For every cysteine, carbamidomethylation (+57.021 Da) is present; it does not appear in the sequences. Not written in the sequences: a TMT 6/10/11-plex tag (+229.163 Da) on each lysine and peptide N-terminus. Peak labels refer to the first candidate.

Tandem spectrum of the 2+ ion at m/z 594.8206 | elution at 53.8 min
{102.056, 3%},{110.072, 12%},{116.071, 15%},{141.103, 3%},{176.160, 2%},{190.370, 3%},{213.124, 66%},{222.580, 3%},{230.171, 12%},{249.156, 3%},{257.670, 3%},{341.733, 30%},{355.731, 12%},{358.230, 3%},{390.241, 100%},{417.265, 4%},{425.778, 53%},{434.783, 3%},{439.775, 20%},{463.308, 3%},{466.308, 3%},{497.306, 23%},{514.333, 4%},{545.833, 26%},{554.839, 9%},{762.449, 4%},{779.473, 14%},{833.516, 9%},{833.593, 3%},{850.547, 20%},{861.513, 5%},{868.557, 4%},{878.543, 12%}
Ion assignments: y1 +P = 116.071; y2 +P = 213.124; b1 +Q = 358.230; b2 +R = 514.333; b4^2+ +PV = 355.731; b2-17 = 497.306; b5-98 = 779.473; b5-98^2+ = 390.241; b6-98 = 878.543; b6-98^2+ = 439.775; precursor-98^2+ = 545.833; tag ion = 230.171
Matches:
1. QRPVS[Phospho]VPP (0.99)
Elemental formula: C47[13C]4H87N13[15N]O16P
Mass error: -0.0 ppm
Matched intensity: 63%
Neutral mass: 1187.627 Da

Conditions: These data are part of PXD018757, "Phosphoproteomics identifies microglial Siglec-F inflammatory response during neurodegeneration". Sampled organism(s): Mus musculus. Experimental condition: method: TMT labelled, phosphopeptide enrichment, LC-MS/MS. Protease: trypsin. Spectra were acquired by HCD fragmentation.